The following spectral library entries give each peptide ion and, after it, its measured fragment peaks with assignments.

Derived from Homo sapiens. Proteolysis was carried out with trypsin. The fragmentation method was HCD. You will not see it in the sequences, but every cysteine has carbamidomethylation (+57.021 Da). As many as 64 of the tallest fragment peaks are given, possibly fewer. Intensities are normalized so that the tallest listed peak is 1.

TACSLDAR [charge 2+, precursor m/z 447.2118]
101.071(0.14), 102.055(0.14), 110.071(0.26), 115.087(0.10)
120.081(0.20), 125.071(0.29), 127.087(0.09), 129.102(0.36)
130.086(0.16), 133.043(0.38) (C(cam) immonium), 136.076(0.10), 140.071(0.05)
145.097(1.00) (a2), 147.113(0.27), 149.045(0.10), 151.042(0.05)
153.102(0.09), 158.093(0.05) (y1-17), 167.055(0.07), 173.092(0.47) (b2)
173.129(0.07), 175.054(0.09), 175.119(0.26) (y1), 185.165(0.15)
186.125(0.06), 187.108(0.13), 198.124(0.66), 198.146(0.04)
201.124(0.05), 203.085(0.09), 204.082(0.04), 204.134(0.05)
213.160(0.10), 217.083(0.05), 218.150(0.06), 220.075(0.04)
223.064(0.05), 232.075(0.07), 234.146(0.05), 235.092(0.23)
246.156(0.65) (y2), 248.073(0.05), 248.106(0.25), 250.074(0.07)
275.174(0.04), 286.659(0.05), 316.151(0.05) (internal-SLD), 341.017(0.05)
343.017(0.29), 352.164(0.05) (y6-18^2), 359.028(0.17), 361.027(0.78)
361.174(0.21), 388.233(0.05), 416.262(0.04), 431.085(0.06)
474.264(0.14) (y4), 476.182(0.06) (internal-CSLD), 561.299(0.53) (y5), 572.310(0.04)
661.348(0.05), 704.306(0.06) (y6-17), 721.329(0.85) (y6), 792.368(0.12) (y7)
Assignment confidence: 99%

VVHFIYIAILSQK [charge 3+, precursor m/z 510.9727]
157.133(0.23), 175.119(0.08), 185.129(0.10), 199.180(0.12)
201.123(0.06), 209.103(0.09), 216.098(0.07), 227.174(0.06)
228.134(0.08), 228.155(0.70), 228.187(0.98), 249.161(0.06)
258.144(0.15) (y2-17), 275.170(0.09) (y2), 285.133(0.07), 298.215(0.09) (internal-IAI)
332.136(0.15), 336.203(0.25) (b3), 362.204(0.53) (y3), 366.218(0.10)
384.204(0.06) (internal-VHF), 397.684(0.18), 424.214(0.08), 425.203(0.20)
438.210(0.07), 447.217(0.73), 455.275(0.08) (a4), 457.276(0.10) (y4-18)
471.234(0.06), 475.286(0.49) (y4), 480.245(0.26), 480.743(0.30)
483.268(0.35) (b4), 489.251(1.00), 493.257(0.07), 493.752(0.07)
502.261(0.80), 502.756(0.94), 588.373(0.33) (y5), 596.355(0.54) (b5)
619.234(0.09), 659.406(0.52) (y6), 685.438(0.08), 704.331(0.15)
731.412(0.10), 732.315(0.11), 759.419(0.56) (b6), 772.491(0.07) (y7)
831.405(0.08), 849.405(0.54), 872.505(0.14) (b7), 944.547(0.06)
1129.938(0.06), 1166.838(0.07)
Assignment confidence: 99%

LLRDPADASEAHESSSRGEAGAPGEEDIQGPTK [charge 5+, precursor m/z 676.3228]
249.125(0.16), 249.161(0.22), 249.656(0.17) (b4^2), 256.128(0.13) (internal-GPT)
284.125(0.22) (internal-DPA), 298.181(0.17) (b5^2), 302.150(0.16), 319.705(0.37)
345.216(0.13) (y3), 402.235(0.52) (y4), 498.307(0.38) (b4), 513.269(0.26) (y5-17)
528.196(0.21) (internal-PGEED), 530.297(0.25) (y5), 572.803(0.16), 573.797(0.32)
584.805(0.16), 585.792(0.62) (y11^2), 594.820(0.35), 595.334(0.34)
595.816(0.19), 606.329(0.12), 606.815(0.35), 611.828(0.17)
613.802(0.12), 635.788(0.16), 643.384(0.23) (y6), 659.344(0.73)
666.390(0.13) (b6), 667.356(0.29), 668.334(0.25), 678.792(0.14)
713.000(0.74) (b21^3), 727.684(0.25), 736.680(1.00) (b22^3), 758.412(0.37) (y7)
781.424(0.31) (b7), 788.035(0.47) (b24^3), 817.394(0.13), 817.628(0.18)
831.058(0.25) (b25^3), 831.405(0.13), 831.724(0.18), 843.055(0.19)
887.450(0.22) (y8), 899.414(0.14), 904.748(0.34) (y27^3), 912.390(0.21)
912.752(0.23), 921.537(0.19), 986.964(0.16) (y20^2), 1033.396(0.17)
1037.488(0.13), 1040.457(0.14), 1051.992(0.12), 1069.520(0.24)
1073.527(0.15) (y10), 1076.483(0.18), 1104.491(0.30), 1105.015(0.44)
1139.562(0.14) (b11), 1170.563(0.16) (y11), 1206.477(0.29), 1239.552(0.14)
Assignment confidence: 99%

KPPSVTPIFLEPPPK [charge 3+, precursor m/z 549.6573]
102.055(0.08) (E immonium), 120.048(0.04), 120.081(0.47) (F immonium), 120.091(0.04)
129.102(0.16) (y1-18), 130.086(0.07) (y1-17), 136.076(0.14), 143.118(0.26)
147.113(0.12) (y1), 171.113(0.19) (y3^2), 173.128(0.22), 175.119(0.04)
183.149(0.10), 200.076(0.04), 201.124(0.18), 226.156(0.05) (b2)
233.165(0.05), 244.166(0.09) (y2), 261.159(0.05), 263.070(0.30)
265.067(0.37), 276.110(0.05), 286.068(0.06), 289.084(0.04)
314.099(0.12), 316.101(0.05), 318.148(0.10), 320.146(0.15)
330.166(0.08), 332.191(0.04) (y6-17^2), 341.218(0.24) (y3), 354.209(0.06) (b7^2)
360.087(0.04), 378.097(0.32), 379.099(0.56), 380.096(1.00)
408.236(0.04), 435.176(0.09), 438.272(0.53) (y4), 451.138(0.10)
460.288(0.05), 468.181(0.04), 478.169(0.08), 479.166(0.13)
484.205(0.09), 486.201(0.15), 489.150(0.04), 498.236(0.04)
507.163(0.05), 509.304(0.05), 520.314(0.04), 522.294(0.04)
532.185(0.06), 567.315(0.04) (y5), 592.342(0.15) (b6-18), 610.359(0.19) (b6)
656.320(0.12), 680.396(0.05) (y6), 820.496(0.10) (b8), 827.469(0.15) (y7)
897.490(0.04), 898.473(0.06), 967.562(0.06) (b9), 985.512(0.04)
Assignment confidence: 99%